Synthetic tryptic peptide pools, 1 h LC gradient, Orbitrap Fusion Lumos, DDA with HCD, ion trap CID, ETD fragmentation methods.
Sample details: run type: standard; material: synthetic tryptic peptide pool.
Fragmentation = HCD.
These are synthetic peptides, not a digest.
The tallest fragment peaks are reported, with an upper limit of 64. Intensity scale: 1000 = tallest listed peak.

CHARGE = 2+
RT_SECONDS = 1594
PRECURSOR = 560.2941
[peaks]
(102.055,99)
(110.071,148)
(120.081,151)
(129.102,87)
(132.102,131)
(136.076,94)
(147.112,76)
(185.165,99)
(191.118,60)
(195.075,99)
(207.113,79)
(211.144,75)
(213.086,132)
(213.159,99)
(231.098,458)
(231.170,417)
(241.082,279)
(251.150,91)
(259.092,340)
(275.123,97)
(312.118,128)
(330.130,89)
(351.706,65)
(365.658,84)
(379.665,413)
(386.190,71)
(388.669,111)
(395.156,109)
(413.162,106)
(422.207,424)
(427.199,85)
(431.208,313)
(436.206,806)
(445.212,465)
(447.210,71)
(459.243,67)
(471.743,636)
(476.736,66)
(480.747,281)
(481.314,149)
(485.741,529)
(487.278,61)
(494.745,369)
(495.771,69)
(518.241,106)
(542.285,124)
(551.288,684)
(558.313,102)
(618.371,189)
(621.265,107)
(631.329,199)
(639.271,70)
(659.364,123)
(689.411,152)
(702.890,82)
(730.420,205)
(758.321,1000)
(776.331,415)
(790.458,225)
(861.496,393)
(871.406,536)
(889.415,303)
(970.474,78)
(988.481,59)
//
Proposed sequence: EEATAHHLVL
ID confidence: very high, 99%
Other possibilities: n/a
Error: +1.4 ppm; Intensity explained: 71%; Measured neutral mass: 1118.574 Da; Specificity: one end was not made by the enzyme; Residues the ladder does not order: none
Ions assigned:
- a1+, 102.055
- immonium H, 110.071
- y1+, 132.102
- y2-H2O+, 213.159
- a2+, 231.098
- y2+, 231.170
- b2-H2O+, 241.082
- internal HL, 251.150
- b2+, 259.092
- internal HH, 275.123
- b3-H2O+, 312.118
- b3+, 330.130
- b7-H2O++, 379.665
- b7++, 388.669
- b4-H2O+, 413.162
- b8-H2O++, 436.206
- b8++, 445.212
- internal TAHH, 447.210
- internal AHHL, 459.243
- y4+, 481.314
- b9-H2O++, 485.741
- internal HHLV, 487.278
- b9++, 494.745
- y9++, 495.771
- precursor-H2O++, 551.288
- y5+, 618.371
- b6-H2O+, 621.265
- b6+, 639.271
- y6+, 689.411
- b7-H2O+, 758.321
- b7+, 776.331
- y7+, 790.458
- y8+, 861.496
- b8-H2O+, 871.406
- b8+, 889.415
- b9-H2O+, 970.474
- b9+, 988.481